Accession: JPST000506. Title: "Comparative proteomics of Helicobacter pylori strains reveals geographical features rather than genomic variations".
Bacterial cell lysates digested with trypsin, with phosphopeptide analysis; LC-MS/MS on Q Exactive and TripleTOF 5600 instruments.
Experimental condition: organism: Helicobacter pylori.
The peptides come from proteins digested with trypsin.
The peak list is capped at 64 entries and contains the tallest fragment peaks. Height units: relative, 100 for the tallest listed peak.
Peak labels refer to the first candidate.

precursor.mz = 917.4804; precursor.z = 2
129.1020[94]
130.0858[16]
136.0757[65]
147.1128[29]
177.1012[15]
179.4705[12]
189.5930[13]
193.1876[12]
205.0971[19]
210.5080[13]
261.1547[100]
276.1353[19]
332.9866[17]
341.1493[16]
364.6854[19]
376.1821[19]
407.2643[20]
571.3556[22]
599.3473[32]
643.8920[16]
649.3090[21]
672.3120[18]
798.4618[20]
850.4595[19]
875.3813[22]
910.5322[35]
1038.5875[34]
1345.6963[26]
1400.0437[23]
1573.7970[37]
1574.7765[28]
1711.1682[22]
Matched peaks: 147.1128 (y1); 261.1547 (y2); 376.1821 (y3); 599.3473 (b5); 910.5322 (b8); 1038.5875 (b9); 1345.6963 (b11); 1573.7970 (b13); 129.1020 (y1-H2O); 130.0858 (y1-NH3); 571.3556 (a5)
Candidate sequences:
  IRESLPTIQFC[+57.0215]IDNK [99%]
Modifications: carbamidomethylation on C11
Formula: C80H132N22O25S
Calculated mass: 1832.9455 Da
Matched intensity: 51%
Cleavages seen: 7 of 14
From protein: Phosphoglycerate kinase (pgk, Q9ZJP1)
Residues: 46-60
Taxon: Helicobacter pylori
Stretches of unproven order: I1-L5, P6-I8, F10-C11